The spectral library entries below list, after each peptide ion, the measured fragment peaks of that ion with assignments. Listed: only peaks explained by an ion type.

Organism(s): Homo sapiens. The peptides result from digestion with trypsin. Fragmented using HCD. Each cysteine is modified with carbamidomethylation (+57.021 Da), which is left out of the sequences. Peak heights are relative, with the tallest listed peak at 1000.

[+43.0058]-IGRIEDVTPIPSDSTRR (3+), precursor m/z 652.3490
m/z=157.097, I=112 [b_1] | m/z=175.119, I=427 [y_1] | m/z=183.149, I=281 [int PI-CO] | m/z=185.091, I=43 [int PS] | m/z=201.122, I=39 [int VT] |
m/z=211.144, I=69 [int PI] | m/z=260.153, I=1000 [y_4++] | m/z=300.118, I=46 [int PSD] | m/z=309.154, I=48 [y_5-NH3++] | m/z=317.667, I=407 [y_5++] |
m/z=364.192, I=37 [b_6++] | m/z=370.219, I=51 [b_3] | m/z=400.702, I=97 [y_7-H2O++] | m/z=401.197, I=72 [y_7-NH3++] | m/z=409.709, I=718 [y_7++] |
m/z=455.243, I=110 [b_8-H2O++] | m/z=464.249, I=183 [b_8++] | m/z=502.277, I=78 [y_4-NH3] | m/z=514.778, I=170 [y_9++] | m/z=519.300, I=190 [y_4] |
m/z=612.346, I=106 [b_5] | m/z=614.835, I=113 [y_11++] | m/z=616.316, I=69 [y_5-H2O] | m/z=617.303, I=78 [y_5-NH3] | m/z=634.328, I=130 [y_5] |
m/z=644.296, I=190 [int PSDSTR] | m/z=646.347, I=64 [parent-H2O+++] | m/z=646.676, I=101 [parent-NH3+++] | m/z=703.349, I=37 [y_6-H2O] | m/z=704.329, I=65 [y_6-NH3] |
m/z=710.343, I=113 [b_6-NH3] | m/z=721.357, I=70 [y_6] | m/z=727.372, I=741 [b_6] | m/z=753.386, I=64 [b_14-H2O++] | m/z=800.399, I=484 [y_7-H2O] |
m/z=818.410, I=494 [y_7] | m/z=826.440, I=391 [b_7] | m/z=891.456, I=46 [y_16-NH3++] | m/z=899.493, I=67 [a_8] | m/z=909.477, I=446 [b_8-H2O] |
m/z=927.487, I=719 [b_8] | m/z=1010.541, I=51 [y_9-H2O] | m/z=1011.523, I=71 [y_9-NH3] | m/z=1028.544, I=68 [y_9] | m/z=1109.633, I=186 [a_10] |
m/z=1120.595, I=42 [b_10-NH3] | m/z=1137.626, I=135 [b_10] | m/z=1419.718, I=53 [b_13-NH3] | m/z=1436.740, I=105 [b_13]
Match confidence: secure

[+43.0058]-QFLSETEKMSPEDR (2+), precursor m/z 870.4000
m/z=120.081, I=249 [immonium F] | m/z=144.076, I=94 [a_1] | m/z=158.092, I=51 [y_1-NH3] | m/z=172.071, I=1000 [b_1] | m/z=173.128, I=63 [int LS-CO] |
m/z=175.119, I=653 [y_1] | m/z=201.123, I=47 [int LS] | m/z=290.146, I=346 [y_2] | m/z=302.115, I=68 [b_2-NH3] | m/z=319.140, I=811 [b_2] |
m/z=415.201, I=56 [b_3-NH3] | m/z=432.224, I=113 [b_3] | m/z=516.242, I=297 [y_4] | m/z=519.255, I=93 [b_4] | m/z=603.276, I=283 [y_5] |
m/z=654.791, I=108 [y_11++] | m/z=734.314, I=319 [y_6] | m/z=861.883, I=101 [parent-NH3++] | m/z=862.399, I=358 [y_7] | m/z=991.448, I=254 [y_8] |
m/z=1092.504, I=365 [y_9] | m/z=1221.545, I=222 [y_10] | m/z=1308.567, I=618 [y_11] | m/z=1421.666, I=118 [y_12]
Match confidence: secure

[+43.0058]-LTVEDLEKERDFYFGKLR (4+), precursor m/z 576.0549
m/z=120.080, I=108 [immonium F] | m/z=129.102, I=747 [a_1] | m/z=136.075, I=87 [immonium Y] | m/z=157.097, I=268 [b_1] | m/z=173.128, I=986 [int TV-CO] |
m/z=175.119, I=201 [y_1] | m/z=183.113, I=156 [int TV-H2O] | m/z=186.123, I=25 [int GK] | m/z=201.123, I=450 [int TV] | m/z=211.107, I=41 [int VE-H2O] |
m/z=215.139, I=101 [int LE-CO] | m/z=217.081, I=24 [int ED-CO] | m/z=227.066, I=34 [int ED-H2O] | m/z=229.118, I=119 [int VE] | m/z=230.149, I=24 [a_2] |
m/z=240.134, I=152 [b_2-H2O] | m/z=243.133, I=30 [int LE] | m/z=245.076, I=89 [int ED] | m/z=258.144, I=93 [b_2] | m/z=288.203, I=69 [y_2] |
m/z=310.697, I=61 [y_5++] | m/z=312.155, I=26 [int TVE-H2O] | m/z=330.165, I=29 [int TVE] | m/z=339.202, I=40 [b_3-H2O] | m/z=340.150, I=34 [int EDL-H2O] |
m/z=344.144, I=103 [int VED] | m/z=358.160, I=45 [int EDL] | m/z=392.229, I=23 [y_6++] | m/z=416.297, I=45 [y_3] | m/z=445.191, I=38 [int TVED] |
m/z=456.292, I=22 [y_4-NH3] | m/z=465.763, I=25 [y_7++] | m/z=473.318, I=331 [y_4] | m/z=486.933, I=21 [y_11+++] | m/z=529.947, I=27 [y_12+++] |
m/z=567.641, I=95 [y_13+++] | m/z=567.975, I=121 [y_13+++ isotope] | m/z=601.326, I=134 [y_9++] | m/z=603.359, I=26 [y_5-NH3] | m/z=605.983, I=144 [y_14+++] |
m/z=606.317, I=190 [y_14+++ isotope] | m/z=620.386, I=298 [y_5] | m/z=648.997, I=232 [y_15+++] | m/z=665.847, I=184 [y_10++] | m/z=682.020, I=197 [y_16+++] |
m/z=709.698, I=26 [b_17+++] | m/z=715.703, I=100 [y_17+++] | m/z=721.382, I=52 [y_11-NH3++] | m/z=729.895, I=411 [y_11++] | m/z=783.450, I=95 [y_6] |
m/z=785.407, I=53 [y_12-H2O++] | m/z=785.907, I=92 [y_12-NH3++] | m/z=794.416, I=416 [y_12++] | m/z=842.448, I=41 [y_13-NH3++] | m/z=850.957, I=426 [y_13++] |
m/z=899.466, I=34 [y_14-H2O++] | m/z=899.962, I=111 [y_14-NH3++] | m/z=908.471, I=644 [y_14++] | m/z=930.518, I=120 [y_7] | m/z=963.987, I=205 [y_15-H2O++] |
m/z=964.486, I=276 [y_15-NH3++] | m/z=972.992, I=1000 [y_15++] | m/z=1022.526, I=51 [y_16++] | m/z=1027.529, I=21 [y_8-H2O] | m/z=1045.545, I=52 [y_8]
Match confidence: secure